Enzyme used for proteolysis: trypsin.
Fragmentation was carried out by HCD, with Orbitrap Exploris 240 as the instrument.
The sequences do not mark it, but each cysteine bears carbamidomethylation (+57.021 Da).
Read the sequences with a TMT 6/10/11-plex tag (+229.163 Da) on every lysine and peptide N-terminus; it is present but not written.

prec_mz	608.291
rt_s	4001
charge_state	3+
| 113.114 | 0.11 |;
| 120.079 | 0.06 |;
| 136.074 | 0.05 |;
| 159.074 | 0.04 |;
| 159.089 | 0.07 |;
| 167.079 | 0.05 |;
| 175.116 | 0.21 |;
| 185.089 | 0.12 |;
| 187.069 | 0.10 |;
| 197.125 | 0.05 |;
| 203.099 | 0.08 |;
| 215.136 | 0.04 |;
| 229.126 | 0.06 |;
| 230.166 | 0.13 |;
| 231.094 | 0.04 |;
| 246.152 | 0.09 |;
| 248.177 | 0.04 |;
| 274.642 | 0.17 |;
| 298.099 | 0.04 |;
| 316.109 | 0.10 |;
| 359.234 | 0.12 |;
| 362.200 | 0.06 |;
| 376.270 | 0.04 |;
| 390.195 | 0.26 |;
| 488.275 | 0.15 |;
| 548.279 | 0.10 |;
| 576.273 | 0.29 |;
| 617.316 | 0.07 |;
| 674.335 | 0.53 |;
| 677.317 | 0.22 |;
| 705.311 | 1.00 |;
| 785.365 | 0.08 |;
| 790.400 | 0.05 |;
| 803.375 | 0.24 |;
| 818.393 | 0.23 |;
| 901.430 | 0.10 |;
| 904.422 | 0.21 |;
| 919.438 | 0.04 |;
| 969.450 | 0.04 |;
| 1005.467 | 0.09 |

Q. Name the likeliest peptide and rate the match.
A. CWELTTEGEEIAR
Match confidence: very high
Other contenders: -

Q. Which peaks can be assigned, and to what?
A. 175.116 = y1 | 246.152 = y2 | 359.234 = y3 | 488.275 = y4 | 617.316 = y5 | 674.335 = y6 | 803.375 = y7 | 904.422 = y8 | 1005.467 = y9 | 390.195 = b1 | 576.273 = b2 | 705.311 = b3 | 818.393 = b4 | 919.438 = b5 | 229.126 = y2-17 | 785.365 = y7-18 | 901.430 = b5-18 | 362.200 = a1 | 548.279 = a2 | 677.317 = a3 | 790.400 = a4 | 159.074 = internal EG-28 | 185.089 = internal TT-18 | 187.069 = internal EG | 197.125 = internal LT-18 | 203.099 = internal TT | 215.136 = internal LT | 231.094 = internal TE | 298.099 = internal EGE-18 | 316.109 = internal EGE | 159.089 = imm W | 230.166 = tag ion

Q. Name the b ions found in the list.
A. b1, b2, b3, b4 and b5.

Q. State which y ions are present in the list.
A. y1, y2, y3, y4, y5, y6, y7, y8 and y9.